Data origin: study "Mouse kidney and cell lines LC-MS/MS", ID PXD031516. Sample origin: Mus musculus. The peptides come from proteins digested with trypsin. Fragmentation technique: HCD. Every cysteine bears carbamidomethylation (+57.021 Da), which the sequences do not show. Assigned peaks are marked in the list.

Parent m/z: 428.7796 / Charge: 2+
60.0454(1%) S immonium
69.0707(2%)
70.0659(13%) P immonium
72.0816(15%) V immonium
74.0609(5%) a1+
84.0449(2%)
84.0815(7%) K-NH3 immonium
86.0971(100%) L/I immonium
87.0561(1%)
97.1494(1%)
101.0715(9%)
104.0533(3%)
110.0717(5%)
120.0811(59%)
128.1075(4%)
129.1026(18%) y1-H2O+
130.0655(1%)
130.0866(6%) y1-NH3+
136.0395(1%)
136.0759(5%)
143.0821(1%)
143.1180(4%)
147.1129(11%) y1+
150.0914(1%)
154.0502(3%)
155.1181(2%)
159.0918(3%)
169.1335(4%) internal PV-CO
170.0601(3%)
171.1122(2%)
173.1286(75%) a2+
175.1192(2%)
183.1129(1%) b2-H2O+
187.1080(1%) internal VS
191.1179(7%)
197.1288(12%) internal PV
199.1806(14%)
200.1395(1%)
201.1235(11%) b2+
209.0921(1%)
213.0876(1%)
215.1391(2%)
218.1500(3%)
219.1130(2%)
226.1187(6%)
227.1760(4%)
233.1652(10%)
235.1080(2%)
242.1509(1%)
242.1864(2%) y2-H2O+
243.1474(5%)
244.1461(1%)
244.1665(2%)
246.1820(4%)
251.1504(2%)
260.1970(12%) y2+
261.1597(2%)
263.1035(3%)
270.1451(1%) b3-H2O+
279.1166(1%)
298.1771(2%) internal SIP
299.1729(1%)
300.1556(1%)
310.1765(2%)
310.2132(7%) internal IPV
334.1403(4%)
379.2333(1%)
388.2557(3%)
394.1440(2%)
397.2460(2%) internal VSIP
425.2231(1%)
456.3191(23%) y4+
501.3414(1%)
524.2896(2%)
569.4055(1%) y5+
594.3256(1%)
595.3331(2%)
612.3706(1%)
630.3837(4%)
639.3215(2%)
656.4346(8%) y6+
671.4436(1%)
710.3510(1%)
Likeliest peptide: TVSIPVLK - firm
Theoretical neutral mass: 855.5430 Da
Error: +2.0 ppm
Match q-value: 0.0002
Taxon: Mus musculus
Measured neutral mass: 855.545 Da
Residues the ladder does not order: T1-V2, P5-V6
Further peaks fit a co-eluting peptide: FADFMVK (2+), giving b2+ 219.11, y2+ 246.18, b3+ 334.14, y4+ 524.29, y5+ 639.32, y6+ 710.35